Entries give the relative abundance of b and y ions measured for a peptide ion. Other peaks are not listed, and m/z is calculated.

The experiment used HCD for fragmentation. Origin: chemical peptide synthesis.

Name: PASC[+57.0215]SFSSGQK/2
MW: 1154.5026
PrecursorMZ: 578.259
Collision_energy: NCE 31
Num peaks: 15
147.1128 206 y1
169.0972 501 b2
256.1292 215 b3
275.1714 20 y2
332.1928 88 y3
416.1598 63 b4
419.2249 91 y4
494.2137 26 y9++
506.2569 220 y5
653.3253 164 y6
740.3574 370 y7
900.3880 343 y8
987.4200 999 y9
1009.4044 67 b10
1058.4572 710 y10

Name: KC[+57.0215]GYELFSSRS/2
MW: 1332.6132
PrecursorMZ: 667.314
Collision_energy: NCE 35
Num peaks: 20
106.0499 16 y1
262.1510 41 y2
289.1329 227 b2
346.1544 31 b3
349.1830 93 y3
436.2150 248 y4
509.2177 27 b4
583.2834 375 y5
603.2664 16 y10++
614.7926 25 b10++
638.2603 43 b5
696.3675 456 y6
751.3444 38 b6
825.4101 365 y7
898.4128 28 b7
985.4448 11 b8
988.4734 167 y8
1045.4949 999 y9
1072.4768 9 b9
1205.5255 927 y10

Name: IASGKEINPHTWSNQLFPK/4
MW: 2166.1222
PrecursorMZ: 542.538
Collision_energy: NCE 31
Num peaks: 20
147.1128 412 y1
185.1284 384 b2
244.1656 999 y2
272.1605 47 b3
391.2340 270 y3
407.2269 109 b8++
504.3181 142 y4
512.5916 68 b14+++
524.2827 128 b10++
586.3195 129 b6
629.3224 104 y10++
632.3766 101 y5
661.6743 358 y17+++
674.3462 214 b18+++
677.8488 99 y11++
685.3533 601 y18+++
768.3837 178 b14++
832.4130 130 b15++
833.4516 170 y7
1019.5309 114 y8

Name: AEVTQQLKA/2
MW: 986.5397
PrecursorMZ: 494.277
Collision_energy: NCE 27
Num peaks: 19
201.0870 999 b2
218.1499 214 y2
294.1792 12 y5++
300.1554 139 b3
331.2340 63 y3
344.7030 30 y6++
394.2372 138 y7++
401.2031 60 b4
449.7533 36 b8++
458.7585 26 y8++
459.2926 90 y4
529.2617 23 b5
587.3511 185 y5
657.3203 46 b6
688.3988 766 y6
770.4043 94 b7
787.4672 896 y7
898.4993 29 b8
916.5098 40 y8

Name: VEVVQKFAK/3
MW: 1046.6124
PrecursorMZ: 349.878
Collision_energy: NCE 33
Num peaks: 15
147.1128 569 y1
183.1128 929 y3++
218.1499 536 y2
229.1183 815 b2
328.1867 128 b3
360.7238 229 y6++
365.2183 999 y3
410.2580 65 y7++
427.2551 31 b4
451.2607 10 b8++
474.7793 13 y8++
493.3133 680 y4
621.3719 623 y5
720.4403 740 y6
819.5087 38 y7